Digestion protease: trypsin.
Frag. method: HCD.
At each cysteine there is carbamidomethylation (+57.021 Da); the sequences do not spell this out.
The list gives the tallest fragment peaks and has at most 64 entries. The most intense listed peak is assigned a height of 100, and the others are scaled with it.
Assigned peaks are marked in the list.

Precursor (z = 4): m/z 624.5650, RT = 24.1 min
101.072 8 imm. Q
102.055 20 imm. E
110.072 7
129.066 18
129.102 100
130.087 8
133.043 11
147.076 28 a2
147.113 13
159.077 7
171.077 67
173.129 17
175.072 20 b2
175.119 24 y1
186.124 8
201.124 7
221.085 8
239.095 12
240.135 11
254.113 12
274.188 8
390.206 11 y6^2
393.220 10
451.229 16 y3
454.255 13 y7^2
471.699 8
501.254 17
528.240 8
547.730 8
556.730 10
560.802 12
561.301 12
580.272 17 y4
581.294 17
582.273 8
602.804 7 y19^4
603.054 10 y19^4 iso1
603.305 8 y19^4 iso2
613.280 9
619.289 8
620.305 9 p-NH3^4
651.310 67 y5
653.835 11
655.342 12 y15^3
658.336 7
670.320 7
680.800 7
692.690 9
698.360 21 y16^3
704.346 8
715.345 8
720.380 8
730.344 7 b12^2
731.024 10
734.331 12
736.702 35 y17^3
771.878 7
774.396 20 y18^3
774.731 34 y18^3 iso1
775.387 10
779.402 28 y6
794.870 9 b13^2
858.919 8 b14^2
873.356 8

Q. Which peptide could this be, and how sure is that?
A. SSLDEKQKREEEEKKAEFER
Match probability: 99%